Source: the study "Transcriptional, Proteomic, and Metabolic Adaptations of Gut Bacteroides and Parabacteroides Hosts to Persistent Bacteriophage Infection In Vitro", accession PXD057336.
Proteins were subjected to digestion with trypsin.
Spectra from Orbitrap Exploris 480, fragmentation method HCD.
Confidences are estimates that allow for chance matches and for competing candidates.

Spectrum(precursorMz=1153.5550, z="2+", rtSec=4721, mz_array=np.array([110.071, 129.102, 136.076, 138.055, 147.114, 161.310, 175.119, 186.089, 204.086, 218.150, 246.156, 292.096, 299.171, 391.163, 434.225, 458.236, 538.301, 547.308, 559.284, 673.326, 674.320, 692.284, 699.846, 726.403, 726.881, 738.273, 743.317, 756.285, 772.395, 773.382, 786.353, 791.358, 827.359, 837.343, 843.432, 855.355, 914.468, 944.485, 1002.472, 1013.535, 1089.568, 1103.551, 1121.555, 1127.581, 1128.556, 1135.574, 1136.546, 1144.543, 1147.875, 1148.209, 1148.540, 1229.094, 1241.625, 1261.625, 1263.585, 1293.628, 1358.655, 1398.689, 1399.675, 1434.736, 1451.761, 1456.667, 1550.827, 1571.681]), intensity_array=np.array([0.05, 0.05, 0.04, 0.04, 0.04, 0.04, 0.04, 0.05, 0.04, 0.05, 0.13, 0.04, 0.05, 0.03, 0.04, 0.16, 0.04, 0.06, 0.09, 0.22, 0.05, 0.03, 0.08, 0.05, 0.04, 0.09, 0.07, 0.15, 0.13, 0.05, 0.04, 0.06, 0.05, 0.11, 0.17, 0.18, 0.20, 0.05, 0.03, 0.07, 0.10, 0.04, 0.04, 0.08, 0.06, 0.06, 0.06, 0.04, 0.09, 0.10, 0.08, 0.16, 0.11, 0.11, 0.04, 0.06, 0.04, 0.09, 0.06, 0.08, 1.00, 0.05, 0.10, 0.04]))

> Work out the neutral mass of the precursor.
Multiplying (m/z − 1.00728) by 2 gives a neutral mass of 2305.095 Da.

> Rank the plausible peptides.
VDSYGSM(ox)VPINNVAAVNTPDAR
Estimated confidence: high, 99%
Lower-ranked matches: none in contention

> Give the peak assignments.
y14 (1451.761), y6 (673.326), y9 (914.468), b8 (855.355), y8 (843.432), y4 (458.236), b7 (756.285), y7 (772.395), y2 (246.156), b8-18 (837.343), y12 (1241.625), y15 (1550.827), b7-18 (738.273), y5 (559.284), y14-17 (1434.736), y11 (1127.581), y10 (1013.535), b8-64 (791.358), a8 (827.359), GSM(ox) internal (292.096), precursor-18^2+ (1144.543), PINNV internal (538.301), y1 (175.119), precursor-64^2+ (1121.555), immonium Y (136.076), GSM(ox)V internal (391.163), b7-64 (692.284)

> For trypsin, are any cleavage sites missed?
No.

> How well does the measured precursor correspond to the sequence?
Referenced to the computed m/z of 1153.5577, the error is -2.3 ppm.